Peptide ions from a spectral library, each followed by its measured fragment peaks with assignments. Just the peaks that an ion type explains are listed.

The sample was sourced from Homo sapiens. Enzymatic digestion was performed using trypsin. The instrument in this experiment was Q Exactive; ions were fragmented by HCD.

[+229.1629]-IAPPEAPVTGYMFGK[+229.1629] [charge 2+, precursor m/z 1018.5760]
136.076 = 5 (Y immonium)
230.171 = 100 (cleaved tag)
315.260 = 41 (a1)
324.156 = 6 (internal PPE)
343.255 = 63 (b1)
376.277 = 16 (y1)
386.298 = 9 (a2)
395.195 = 9 (internal APPE)
414.293 = 44 (b2)
433.298 = 10 (y2)
580.365 = 11 (y3)
711.410 = 7 (y4)
737.441 = 7 (b5)
808.476 = 7 (b6)
811.932 = 11 (y13++)
931.493 = 9 (y6)
1032.541 = 13 (y7)
1228.666 = 24 (y9)
1299.688 = 10 (y10)
1525.787 = 9 (y12)
1622.858 = 16 (y13)
Probability correct: 99%

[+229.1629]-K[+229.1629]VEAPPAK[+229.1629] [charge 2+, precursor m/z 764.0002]
230.171 = 81 (cleaved tag)
376.277 = 27 (y1)
492.324 = 6 (b5++)
544.366 = 18 (y3)
559.433 = 14 (a1)
587.430 = 41 (b1)
641.420 = 100 (y4)
658.511 = 8 (a2)
686.500 = 15 (b2)
712.459 = 20 (y5)
787.552 = 11 (a3)
815.541 = 48 (b3)
841.505 = 12 (y6)
858.581 = 15 (a4)
886.578 = 52 (b4)
940.567 = 14 (y7)
Probability correct: 99%